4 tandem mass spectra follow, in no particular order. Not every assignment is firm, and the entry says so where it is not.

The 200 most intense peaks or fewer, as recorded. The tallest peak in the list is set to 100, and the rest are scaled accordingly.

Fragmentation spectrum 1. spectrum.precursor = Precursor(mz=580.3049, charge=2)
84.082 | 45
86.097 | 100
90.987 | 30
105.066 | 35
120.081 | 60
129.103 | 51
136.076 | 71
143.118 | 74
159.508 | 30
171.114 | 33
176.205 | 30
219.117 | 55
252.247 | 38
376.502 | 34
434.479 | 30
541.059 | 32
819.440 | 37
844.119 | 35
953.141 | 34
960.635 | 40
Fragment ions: none made
Candidate peptides: unknown

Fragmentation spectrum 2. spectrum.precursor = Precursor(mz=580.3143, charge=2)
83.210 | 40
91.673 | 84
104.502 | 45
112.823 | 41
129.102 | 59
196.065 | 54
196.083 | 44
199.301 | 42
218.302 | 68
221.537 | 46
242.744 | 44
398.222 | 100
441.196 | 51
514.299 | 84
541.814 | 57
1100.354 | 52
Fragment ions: none made
Candidate peptides: not identified

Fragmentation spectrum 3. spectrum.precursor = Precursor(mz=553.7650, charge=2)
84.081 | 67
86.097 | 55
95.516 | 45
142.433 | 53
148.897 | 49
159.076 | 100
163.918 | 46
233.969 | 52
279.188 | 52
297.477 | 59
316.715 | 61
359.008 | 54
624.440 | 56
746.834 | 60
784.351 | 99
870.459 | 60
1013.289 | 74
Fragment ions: none made
Candidate peptides: not identified

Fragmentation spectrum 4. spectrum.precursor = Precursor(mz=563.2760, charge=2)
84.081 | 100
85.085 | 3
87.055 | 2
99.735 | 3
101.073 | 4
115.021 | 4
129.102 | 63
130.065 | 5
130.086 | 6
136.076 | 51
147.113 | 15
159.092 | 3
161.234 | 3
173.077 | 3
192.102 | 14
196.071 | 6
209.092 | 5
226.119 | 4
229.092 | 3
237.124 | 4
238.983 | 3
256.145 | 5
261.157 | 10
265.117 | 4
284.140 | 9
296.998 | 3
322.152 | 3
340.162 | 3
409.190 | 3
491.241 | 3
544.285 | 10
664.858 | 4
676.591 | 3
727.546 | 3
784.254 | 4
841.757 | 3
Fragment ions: 84.08 immonium K-NH3, 129.10 y1-H2O, 147.11 y1, 261.16 y2, 130.09 y1-NH3, 226.12 b2-H2O, 85.09 immonium K-NH3 isotope, 87.06 immonium N
Candidate peptides:
  KDVDGAFMNK picked at isotope +1 | 60%

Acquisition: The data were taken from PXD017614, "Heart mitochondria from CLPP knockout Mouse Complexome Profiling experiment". Source species: Mus musculus. Digested with trypsin. Analysis was carried out on Q Exactive. Fragment m/z values are singly charged equivalents where a charge could be assigned, and as recorded otherwise.